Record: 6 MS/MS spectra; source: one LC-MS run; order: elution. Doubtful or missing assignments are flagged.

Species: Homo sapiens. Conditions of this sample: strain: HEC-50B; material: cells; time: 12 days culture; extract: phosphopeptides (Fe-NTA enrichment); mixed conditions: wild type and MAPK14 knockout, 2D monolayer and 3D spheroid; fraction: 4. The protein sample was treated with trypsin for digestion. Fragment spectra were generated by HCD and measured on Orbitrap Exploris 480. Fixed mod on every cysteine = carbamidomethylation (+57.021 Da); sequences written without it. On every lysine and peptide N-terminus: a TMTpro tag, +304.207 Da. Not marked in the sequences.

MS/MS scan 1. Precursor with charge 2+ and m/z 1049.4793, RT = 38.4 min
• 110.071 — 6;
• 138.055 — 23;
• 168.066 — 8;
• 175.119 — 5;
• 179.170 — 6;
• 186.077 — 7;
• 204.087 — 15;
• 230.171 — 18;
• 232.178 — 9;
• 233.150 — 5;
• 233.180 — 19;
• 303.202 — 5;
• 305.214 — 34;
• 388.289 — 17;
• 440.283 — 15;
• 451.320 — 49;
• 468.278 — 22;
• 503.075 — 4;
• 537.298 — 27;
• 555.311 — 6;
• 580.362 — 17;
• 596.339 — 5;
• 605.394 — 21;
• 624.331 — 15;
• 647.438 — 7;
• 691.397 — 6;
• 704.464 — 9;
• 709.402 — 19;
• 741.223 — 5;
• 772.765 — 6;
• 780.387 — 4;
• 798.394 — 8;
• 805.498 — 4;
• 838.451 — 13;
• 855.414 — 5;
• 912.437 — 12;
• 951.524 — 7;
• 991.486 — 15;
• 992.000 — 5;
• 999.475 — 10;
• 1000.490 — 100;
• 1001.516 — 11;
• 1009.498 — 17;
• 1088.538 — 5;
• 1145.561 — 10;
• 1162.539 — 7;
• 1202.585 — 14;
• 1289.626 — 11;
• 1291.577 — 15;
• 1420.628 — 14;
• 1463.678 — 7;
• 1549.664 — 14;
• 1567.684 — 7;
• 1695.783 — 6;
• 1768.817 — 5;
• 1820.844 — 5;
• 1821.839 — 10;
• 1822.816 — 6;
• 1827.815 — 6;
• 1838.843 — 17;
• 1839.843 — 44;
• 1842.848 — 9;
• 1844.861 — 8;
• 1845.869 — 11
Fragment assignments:
451.320  y_1 +K
580.362  y_2 +E
709.402  y_3 +E
838.451  y_4 +E
1001.516  y_5 +Y
1088.538  y_6 +S
1145.561  y_7 +G
1202.585  y_8 +G
1289.626  y_9 +S
468.278  b_1 +Y
555.311  b_2 +S
691.397  y_3-18
537.298  b_2-18
624.331  b_3-98
798.394  b_5-98
855.414  b_6-98
912.437  b_7-98
999.475  b_8-98
1162.539  b_9-98
1291.577  b_10-98
1420.628  b_11-98
1549.664  b_12-98
440.283  a_1
1000.490  precursor-98(2+)
305.214  whole tag
Best candidate: YSS[Phospho]SSGGSYEEEK (low, 40%); else YS[Phospho]SSSGGSYEEEK (very low, 35%); else YSSS[Phospho]SGGSYEEEK (very low, 20%)

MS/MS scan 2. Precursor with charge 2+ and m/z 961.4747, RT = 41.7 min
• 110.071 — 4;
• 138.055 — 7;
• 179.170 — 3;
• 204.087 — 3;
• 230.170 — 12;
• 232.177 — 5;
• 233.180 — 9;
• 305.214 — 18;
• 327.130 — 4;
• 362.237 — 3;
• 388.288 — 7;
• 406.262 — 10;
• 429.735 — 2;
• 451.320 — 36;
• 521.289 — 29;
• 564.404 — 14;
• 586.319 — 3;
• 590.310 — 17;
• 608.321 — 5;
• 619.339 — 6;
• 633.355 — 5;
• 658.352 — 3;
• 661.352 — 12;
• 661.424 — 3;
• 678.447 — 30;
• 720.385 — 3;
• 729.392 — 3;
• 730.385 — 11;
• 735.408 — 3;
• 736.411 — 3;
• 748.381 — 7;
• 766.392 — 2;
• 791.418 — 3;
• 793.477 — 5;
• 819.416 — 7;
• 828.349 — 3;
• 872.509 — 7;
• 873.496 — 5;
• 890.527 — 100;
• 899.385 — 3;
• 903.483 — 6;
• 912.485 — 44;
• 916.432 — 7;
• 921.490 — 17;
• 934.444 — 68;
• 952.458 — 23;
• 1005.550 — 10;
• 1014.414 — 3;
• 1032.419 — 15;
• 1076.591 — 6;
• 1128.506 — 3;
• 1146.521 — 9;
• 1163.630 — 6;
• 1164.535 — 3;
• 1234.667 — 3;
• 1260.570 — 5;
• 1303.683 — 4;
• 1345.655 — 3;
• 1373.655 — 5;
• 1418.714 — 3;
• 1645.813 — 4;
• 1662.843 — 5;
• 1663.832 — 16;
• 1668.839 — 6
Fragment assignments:
451.320  y_1 +K
564.404  y_2 +L
678.447  y_3 +N
793.477  y_4 +D
890.527  y_5 +P
1005.550  y_6 +D
1076.591  y_7 +A
1163.630  y_8 +S
1234.667  y_9 +A
406.262  b_1 +T
521.289  b_2 +D
1032.419  b_7
661.424  y_3-17
872.509  y_5-18
873.496  y_5-17
1303.683  y_10-98
1418.714  y_11-98
590.310  b_3-98
661.352  b_4-98
748.381  b_5-98
828.349  b_5-18
819.416  b_6-98
899.385  b_6-18
934.444  b_7-98
1014.414  b_7-18
1146.521  b_9-98
1260.570  b_10-98
1373.655  b_11-98
912.485  precursor-98(2+)
327.130  internal-PDN
305.214  whole tag
Best candidate: TDS[Phospho]ASADPDNLK (high, 98%)
PTMs: phosphorylation on S3
Chemical formula: C65[13C]14H131N16[15N]4O32P

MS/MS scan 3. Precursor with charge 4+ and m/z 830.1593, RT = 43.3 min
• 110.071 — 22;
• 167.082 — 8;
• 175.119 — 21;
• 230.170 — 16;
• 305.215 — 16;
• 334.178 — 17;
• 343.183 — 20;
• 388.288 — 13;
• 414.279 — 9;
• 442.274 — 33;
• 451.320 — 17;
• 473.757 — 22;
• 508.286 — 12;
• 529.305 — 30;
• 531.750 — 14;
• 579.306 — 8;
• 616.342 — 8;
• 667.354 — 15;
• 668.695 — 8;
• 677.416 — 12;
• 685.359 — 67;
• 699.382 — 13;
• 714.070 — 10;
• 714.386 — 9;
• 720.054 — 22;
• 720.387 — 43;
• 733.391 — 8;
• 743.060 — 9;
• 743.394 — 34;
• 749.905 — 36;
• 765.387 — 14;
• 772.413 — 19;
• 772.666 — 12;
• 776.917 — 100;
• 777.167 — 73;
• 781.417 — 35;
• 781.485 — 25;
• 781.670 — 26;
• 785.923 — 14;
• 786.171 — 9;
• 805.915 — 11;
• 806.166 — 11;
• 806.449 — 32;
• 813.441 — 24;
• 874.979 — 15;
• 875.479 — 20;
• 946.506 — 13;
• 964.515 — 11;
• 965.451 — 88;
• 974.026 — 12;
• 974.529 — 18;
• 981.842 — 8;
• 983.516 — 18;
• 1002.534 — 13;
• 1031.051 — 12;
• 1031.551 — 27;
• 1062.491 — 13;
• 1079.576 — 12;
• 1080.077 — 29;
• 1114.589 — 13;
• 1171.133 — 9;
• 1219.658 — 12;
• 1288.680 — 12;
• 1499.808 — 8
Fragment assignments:
175.119  y_1 +R
965.451  y_9
699.382  y_10(2+) +K
749.905  y_11(2+) +T
806.449  y_12(2+) +L
874.979  y_13(2+) +H
974.026  y_15(2+) +PT
1002.534  y_16(2+) +G
668.695  y_16(3+)
1031.051  y_17(2+) +G
1079.576  y_18(2+) +P
720.054  y_18(3+)
442.274  b_1 +H
529.305  b_2 +S
616.342  b_3 +S
685.359  b_4-98
343.183  b_4-98(2+)
1062.491  b_7-98
531.750  b_7-98(2+)
414.279  a_1
110.071  Imm-H
305.215  whole tag
720.387  y_18(3+) M+1
875.479  y_13(2+) M+1
974.529  y_15(2+) M+1
1031.551  y_17(2+) M+1
1080.077  y_18(2+) M+1
Best candidate: HSSS[Phospho]PLS[Phospho]PGGPTHLTKPTTTSSSER (high, 98%)
PTMs: phosphorylation on S4 and phosphorylation on S7
Chemical formula: C122[13C]14H225N35[15N]4O52P2

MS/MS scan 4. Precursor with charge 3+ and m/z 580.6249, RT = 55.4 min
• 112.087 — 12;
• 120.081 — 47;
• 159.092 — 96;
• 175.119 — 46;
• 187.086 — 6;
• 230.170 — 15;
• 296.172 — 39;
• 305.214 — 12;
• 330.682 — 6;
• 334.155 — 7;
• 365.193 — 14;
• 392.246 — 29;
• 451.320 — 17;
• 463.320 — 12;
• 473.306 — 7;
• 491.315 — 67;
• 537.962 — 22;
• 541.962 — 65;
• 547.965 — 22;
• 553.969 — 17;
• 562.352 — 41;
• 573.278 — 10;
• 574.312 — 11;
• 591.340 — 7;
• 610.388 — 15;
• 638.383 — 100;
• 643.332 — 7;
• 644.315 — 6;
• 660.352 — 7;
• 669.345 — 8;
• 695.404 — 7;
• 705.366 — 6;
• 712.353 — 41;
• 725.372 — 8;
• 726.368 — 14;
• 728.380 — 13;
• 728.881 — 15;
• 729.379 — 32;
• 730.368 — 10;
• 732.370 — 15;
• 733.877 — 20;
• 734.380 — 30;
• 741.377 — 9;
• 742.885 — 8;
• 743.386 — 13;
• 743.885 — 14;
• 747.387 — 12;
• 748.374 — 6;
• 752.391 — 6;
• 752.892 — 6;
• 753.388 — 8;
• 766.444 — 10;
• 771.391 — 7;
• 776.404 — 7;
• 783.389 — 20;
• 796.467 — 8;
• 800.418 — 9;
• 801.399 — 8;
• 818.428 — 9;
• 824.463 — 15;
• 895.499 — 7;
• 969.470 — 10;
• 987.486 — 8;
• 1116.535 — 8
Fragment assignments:
175.119  y_1 +R
591.340  y_4 +PYR
296.172  y_4(2+)
392.246  b_1 +S
491.315  b_2 +V
638.383  b_3 +F
824.463  b_4 +W
895.499  b_5 +A
574.312  y_4-17
660.352  y_5-98
330.682  y_5-98(2+)
747.387  y_6-98
818.428  y_7-98
473.306  b_2-18
463.320  a_2
610.388  a_3
796.467  a_4
547.965  precursor-98(3+)
334.155  internal-FW
112.087  Imm-R-17
120.081  Imm-F
159.092  Imm-W
305.214  whole tag
Best candidate: SVFWASS[Phospho]PYRR (high, 98%)
PTMs: phosphorylation on S7
Chemical formula: C71[13C]7H116N19[15N]2O22P

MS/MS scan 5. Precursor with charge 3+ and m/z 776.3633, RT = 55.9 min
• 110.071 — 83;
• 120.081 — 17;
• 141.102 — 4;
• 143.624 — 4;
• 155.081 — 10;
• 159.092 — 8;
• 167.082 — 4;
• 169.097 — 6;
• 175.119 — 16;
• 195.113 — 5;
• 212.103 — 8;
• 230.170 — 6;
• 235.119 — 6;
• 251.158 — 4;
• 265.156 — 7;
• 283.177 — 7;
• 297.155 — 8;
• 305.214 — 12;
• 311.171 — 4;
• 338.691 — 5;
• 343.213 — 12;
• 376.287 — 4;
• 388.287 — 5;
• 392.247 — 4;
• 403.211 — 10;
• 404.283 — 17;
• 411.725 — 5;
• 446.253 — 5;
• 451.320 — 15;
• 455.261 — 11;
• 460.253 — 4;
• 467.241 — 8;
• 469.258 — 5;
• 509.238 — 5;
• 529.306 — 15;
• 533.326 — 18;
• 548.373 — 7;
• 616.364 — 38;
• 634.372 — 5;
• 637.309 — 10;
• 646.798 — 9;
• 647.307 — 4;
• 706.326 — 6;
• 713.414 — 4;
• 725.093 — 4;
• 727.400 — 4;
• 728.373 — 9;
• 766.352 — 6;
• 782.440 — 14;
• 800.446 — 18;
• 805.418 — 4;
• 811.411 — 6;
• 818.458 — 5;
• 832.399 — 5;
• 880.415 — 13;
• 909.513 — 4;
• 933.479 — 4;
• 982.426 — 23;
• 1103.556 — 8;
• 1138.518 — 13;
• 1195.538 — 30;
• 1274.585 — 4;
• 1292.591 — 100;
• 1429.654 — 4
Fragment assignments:
175.119  y_1 +R
637.309  y_4 +FWE
766.352  y_5 +E
982.426  y_7 +SE
1138.518  y_9 +GV
1195.538  y_10 +G
1292.591  y_11 +P
646.798  y_11(2+)
1429.654  y_12 +H
404.283  b_1 +V
533.326  b_2 +E
1274.585  y_11-18
706.326  y_12-18(2+)
616.364  b_3-98
713.414  b_4-98
800.446  b_5-98
880.415  b_5-18
469.258  b_6-98(2+)
509.238  b_6-18(2+)
376.287  a_1
155.081  internal-PG
212.103  internal-PGG
235.119  internal-HP
311.171  internal-PGGV
110.071  Imm-H
120.081  Imm-F
159.092  Imm-W
305.214  whole tag
Best candidate: VET[Phospho]PSHPGGVSEEFWER (medium, 75%); else VETPS[Phospho]HPGGVSEEFWER (very low, 20%)

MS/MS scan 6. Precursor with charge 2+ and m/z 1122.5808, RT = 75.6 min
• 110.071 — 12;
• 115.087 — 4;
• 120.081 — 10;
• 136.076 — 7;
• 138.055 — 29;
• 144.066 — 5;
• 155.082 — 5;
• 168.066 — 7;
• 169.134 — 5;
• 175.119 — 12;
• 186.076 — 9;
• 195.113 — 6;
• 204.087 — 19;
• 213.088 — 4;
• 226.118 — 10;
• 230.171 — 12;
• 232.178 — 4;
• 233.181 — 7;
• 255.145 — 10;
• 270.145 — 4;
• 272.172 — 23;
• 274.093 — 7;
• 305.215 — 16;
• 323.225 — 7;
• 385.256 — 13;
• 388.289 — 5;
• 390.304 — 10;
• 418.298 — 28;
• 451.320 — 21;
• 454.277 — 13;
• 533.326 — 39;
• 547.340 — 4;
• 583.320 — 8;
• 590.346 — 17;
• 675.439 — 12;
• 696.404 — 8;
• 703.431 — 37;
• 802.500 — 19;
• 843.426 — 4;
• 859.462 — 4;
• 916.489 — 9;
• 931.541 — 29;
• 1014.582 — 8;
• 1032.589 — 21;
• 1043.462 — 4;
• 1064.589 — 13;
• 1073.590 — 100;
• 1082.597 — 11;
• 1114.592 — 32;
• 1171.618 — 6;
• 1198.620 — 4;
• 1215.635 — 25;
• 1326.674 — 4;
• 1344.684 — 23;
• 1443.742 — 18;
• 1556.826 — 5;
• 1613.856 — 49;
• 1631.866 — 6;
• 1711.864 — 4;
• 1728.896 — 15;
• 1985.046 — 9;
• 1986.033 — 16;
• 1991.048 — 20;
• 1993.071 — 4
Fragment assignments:
175.119  y_1 +R
272.172  y_2 +P
385.256  y_3 +L
418.298  b_1 +L
533.326  b_2 +D
590.346  b_3 +G
703.431  b_4 +L
802.500  b_5 +V
931.541  b_6 +E
1032.589  b_7 +T
255.145  y_2-17
454.277  y_4-98
583.320  y_5-98
696.404  y_6-98
859.462  y_7-98
916.489  y_8-98
1114.592  y_10-98
1215.635  y_11-98
1344.684  y_12-98
1443.742  y_13-98
1556.826  y_14-98
1613.856  y_15-98
1728.896  y_16-98
1014.582  b_7-18
390.304  a_1
675.439  a_4
1073.590  precursor-98(2+)
136.076  Imm-Y
305.215  whole tag
Best candidate: LDGLVETPTGYIES[Phospho]LPR (high, 99%)
PTMs: phosphorylation on S14
Chemical formula: C91[13C]7H160N21[15N]2O34P